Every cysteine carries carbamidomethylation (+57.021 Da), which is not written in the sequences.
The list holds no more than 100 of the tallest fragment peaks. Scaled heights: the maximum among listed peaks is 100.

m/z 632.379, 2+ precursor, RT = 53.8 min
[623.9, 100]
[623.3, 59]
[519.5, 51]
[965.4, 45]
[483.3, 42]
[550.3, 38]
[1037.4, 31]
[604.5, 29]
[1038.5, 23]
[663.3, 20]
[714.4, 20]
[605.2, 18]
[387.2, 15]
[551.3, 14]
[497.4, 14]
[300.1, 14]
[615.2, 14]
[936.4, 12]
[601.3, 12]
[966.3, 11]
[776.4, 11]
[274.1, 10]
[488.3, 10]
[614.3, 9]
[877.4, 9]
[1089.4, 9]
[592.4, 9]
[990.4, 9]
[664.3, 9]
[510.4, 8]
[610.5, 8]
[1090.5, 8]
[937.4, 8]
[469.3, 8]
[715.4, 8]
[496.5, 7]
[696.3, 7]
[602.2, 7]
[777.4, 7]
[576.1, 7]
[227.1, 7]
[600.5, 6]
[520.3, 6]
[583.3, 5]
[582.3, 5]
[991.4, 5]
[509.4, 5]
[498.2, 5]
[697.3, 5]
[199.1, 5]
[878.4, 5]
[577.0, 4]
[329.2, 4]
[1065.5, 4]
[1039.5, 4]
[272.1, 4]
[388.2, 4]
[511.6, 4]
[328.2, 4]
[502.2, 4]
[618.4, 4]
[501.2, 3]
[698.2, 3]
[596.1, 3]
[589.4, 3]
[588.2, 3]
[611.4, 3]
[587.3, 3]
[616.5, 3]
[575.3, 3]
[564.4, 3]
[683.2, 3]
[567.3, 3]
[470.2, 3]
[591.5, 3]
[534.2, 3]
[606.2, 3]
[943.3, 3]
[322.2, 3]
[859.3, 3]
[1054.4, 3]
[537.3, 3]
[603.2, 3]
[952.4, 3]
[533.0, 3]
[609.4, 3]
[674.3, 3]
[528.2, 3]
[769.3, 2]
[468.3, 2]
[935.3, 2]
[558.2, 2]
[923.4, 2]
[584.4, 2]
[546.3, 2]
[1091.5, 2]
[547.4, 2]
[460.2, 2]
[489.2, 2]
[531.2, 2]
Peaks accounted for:
199.1: a2+
227.1: b2+
274.1: y2+
300.1: a3+
328.2: b3+
387.2: y3+
388.2: y3+ iso1
460.2: a4+
488.3: b4+
489.2: b4+ iso1
510.4: y8-H2O++
519.5: y8++
550.3: y4+
551.3: y4+ iso1
583.3: b5-H2O+
584.4: b5-H2O+ iso1
601.3: b5+
623.3: precursor-H2O++
663.3: y5+
664.3: y5+ iso1
696.3: b6-H2O+
714.4: b6+
715.4: b6+ iso1
776.4: y6+
777.4: y6+ iso1
859.3: b7-H2O+
877.4: b7+
878.4: b7+ iso1
936.4: y7+
937.4: y7+ iso1
990.4: b8+
991.4: b8+ iso1
1037.4: y8+
1038.5: y8+ iso1
1089.4: b9+
Sequences that fit:
1. LLTCLLYIVR | 99%
Modifications: only the fixed ones; Monoisotopic mass: 1262.7421 Da; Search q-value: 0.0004; Neutral mass: 1262.743 Da; Residues the ladder does not order: none

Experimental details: Conditions of this sample: run type: standard; material: synthetic tryptic peptide pool. Instrument: Orbitrap Fusion ETD, CID. Expect fragment mass errors of up to 0.5 m/z. No biological sample was used; the peptides were synthesised.